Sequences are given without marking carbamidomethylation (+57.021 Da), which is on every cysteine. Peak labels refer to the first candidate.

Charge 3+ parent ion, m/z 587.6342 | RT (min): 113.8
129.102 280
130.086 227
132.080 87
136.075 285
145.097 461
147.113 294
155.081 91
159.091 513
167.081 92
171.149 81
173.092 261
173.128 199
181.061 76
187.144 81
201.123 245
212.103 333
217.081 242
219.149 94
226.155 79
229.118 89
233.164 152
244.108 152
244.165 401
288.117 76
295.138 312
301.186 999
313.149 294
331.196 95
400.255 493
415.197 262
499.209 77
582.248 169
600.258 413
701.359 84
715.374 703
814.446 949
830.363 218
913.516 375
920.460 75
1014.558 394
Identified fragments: y1 at 147.113, y2 at 244.165, y3 at 301.186, y4 at 400.255, y6 at 715.374, y7 at 814.446, y8 at 913.516, y9 at 1014.558, b2 at 173.092, b3 at 288.117, b5 at 499.209, b6 at 600.258, y1-H2O at 129.102, y1-NH3 at 130.086, y2-H2O at 226.155, b2-H2O at 155.081, b6-H2O at 582.248, b8-H2O at 830.363, a2 at 145.097, int. TV-CO at 173.128, int. TV at 201.123, int. PN at 212.103, int. VE at 229.118, int. PNT-H2O at 295.138, int. PNT at 313.149, int. VEW at 415.197, imm. W at 159.091
Match: TADPNTFTVVEWVGPK (very high)
Precursor error: +1.5 ppm; Intensity explained: 85%; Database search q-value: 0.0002; From protein: NAD(P)H oxidase (H2O2-forming) (MEDL_7909, A0A8S3QDP3); Protein's organism: Mytilus edulis; Precursor neutral mass: 1759.881 Da; Order taken from the database: T1-A2, P4-N5, E11-W12

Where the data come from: The biological source of the sample is Mytilus edulis. Conditions of this sample: material: digestive gland mitochondria; extract: phosphoprotein enrichment; treatment: hypoxia-reoxygenation (10 min anoxia, 15 min reoxygenation). Cleavage enzyme: trypsin. Acquisition instrument: Q Exactive.